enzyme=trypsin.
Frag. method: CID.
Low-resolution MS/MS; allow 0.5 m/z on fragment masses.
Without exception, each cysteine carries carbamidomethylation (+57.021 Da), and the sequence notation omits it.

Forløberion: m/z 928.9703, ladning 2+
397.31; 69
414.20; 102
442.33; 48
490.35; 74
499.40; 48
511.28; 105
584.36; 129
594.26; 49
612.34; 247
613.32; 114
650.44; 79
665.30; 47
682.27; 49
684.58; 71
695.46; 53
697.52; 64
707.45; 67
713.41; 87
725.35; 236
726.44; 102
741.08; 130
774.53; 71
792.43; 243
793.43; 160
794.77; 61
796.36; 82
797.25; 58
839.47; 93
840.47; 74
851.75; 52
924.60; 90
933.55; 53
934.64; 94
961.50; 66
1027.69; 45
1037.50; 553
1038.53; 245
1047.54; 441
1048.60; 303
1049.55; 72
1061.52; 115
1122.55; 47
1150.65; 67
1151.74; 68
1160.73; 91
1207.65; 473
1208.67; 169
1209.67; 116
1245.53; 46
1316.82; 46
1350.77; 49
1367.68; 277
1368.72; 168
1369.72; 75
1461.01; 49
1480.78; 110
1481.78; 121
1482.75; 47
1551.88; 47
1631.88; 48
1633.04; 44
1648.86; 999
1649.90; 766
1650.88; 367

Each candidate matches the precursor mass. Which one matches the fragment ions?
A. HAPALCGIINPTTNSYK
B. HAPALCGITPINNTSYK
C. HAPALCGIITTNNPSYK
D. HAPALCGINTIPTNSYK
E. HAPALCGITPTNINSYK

A fits best. Ion matches (b and y): 22 for A, 19 for B, 18 for C, 19 for D and 17 for E.

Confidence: 0.99
Explained peaks: 397.31: y3; 490.35: b5; 511.28: y4; 594.26: y5-H2O; 612.34: y5; 613.32: y5 isotope; 650.44: b6; 684.58: y12^2; 695.46: y6-H2O; 707.45: b7; 713.41: y6; 741.08: y13^2; 792.43: y7-H2O or a8; 924.60: y8; 933.55: b9; 1037.50: y9; 1038.53: y9 isotope; 1047.54: b10; 1048.60: b10 isotope; 1150.65: y10; 1207.65: y11; 1208.67: y11 isotope; 1245.53: b12; 1350.77: y12-NH3; 1367.68: y12; 1368.72: y12 isotope; 1480.78: y13; 1481.78: y13 isotope; 1551.88: y14; 1631.88: y15-NH3; 1633.04: y15-NH3 isotope; 1648.86: y15; 1649.90: y15 isotope